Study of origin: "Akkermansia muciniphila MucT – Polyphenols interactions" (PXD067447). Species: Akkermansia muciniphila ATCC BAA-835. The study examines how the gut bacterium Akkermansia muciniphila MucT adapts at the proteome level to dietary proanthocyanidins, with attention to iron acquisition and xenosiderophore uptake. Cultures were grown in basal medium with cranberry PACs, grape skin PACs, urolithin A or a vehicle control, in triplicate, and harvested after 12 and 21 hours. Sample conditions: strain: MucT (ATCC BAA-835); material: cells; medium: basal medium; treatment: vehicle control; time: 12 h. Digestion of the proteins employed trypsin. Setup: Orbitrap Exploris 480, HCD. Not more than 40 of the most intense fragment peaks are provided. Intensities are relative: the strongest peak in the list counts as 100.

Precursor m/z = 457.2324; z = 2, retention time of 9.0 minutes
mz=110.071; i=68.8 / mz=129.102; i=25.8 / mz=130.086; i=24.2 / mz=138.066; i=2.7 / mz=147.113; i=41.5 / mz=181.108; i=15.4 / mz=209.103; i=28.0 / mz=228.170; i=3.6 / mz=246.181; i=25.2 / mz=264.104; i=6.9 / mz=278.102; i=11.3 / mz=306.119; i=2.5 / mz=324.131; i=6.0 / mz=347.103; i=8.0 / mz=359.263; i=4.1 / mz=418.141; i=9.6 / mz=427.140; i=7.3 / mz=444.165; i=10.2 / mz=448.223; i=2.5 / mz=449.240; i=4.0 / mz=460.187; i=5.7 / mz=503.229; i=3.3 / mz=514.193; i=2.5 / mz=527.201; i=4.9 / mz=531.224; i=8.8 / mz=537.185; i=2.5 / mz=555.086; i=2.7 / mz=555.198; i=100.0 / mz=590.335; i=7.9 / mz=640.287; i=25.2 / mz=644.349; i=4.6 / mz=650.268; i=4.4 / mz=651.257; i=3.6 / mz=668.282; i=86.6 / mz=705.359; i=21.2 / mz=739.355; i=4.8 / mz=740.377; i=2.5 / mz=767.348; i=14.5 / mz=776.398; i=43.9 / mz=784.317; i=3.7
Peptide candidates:
1) HADCQIVK, confident
Chemical formula: C38H64N12O12S
Theoretical neutral mass: 912.4487 Da
Matched intensity: 92%
Cleavages seen: 7 of 7
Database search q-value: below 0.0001
From protein: Large ribosomal subunit protein bL36 (rpmJ, B2ULH4)
Protein's organism: Akkermansia muciniphila
Neutral mass: 912.450 Da
Order not shown by the fragments: none
Peak assignments: 110.071 immonium H, 129.102 y1-H2O, 130.086 y1-NH3, 147.113 y1, 181.108 a2, 209.103 b2, 228.170 y2-H2O, 246.181 y2, 278.102 b5 2+, 306.119 b3-H2O, 324.131 b3, 347.103 internal-DCQ, 359.263 y3, 418.141 internal-ADCQ, 427.140 b4, 448.223 p-H2O 2+, 460.187 internal-DCQI, 527.201 a5, 537.185 b5-H2O, 555.198 b5, 590.335 y5, 640.287 a6, 650.268 b6-H2O, 651.257 b6-NH3, 668.282 b6, 705.359 y6, 739.355 a7, 767.348 b7, 776.398 y7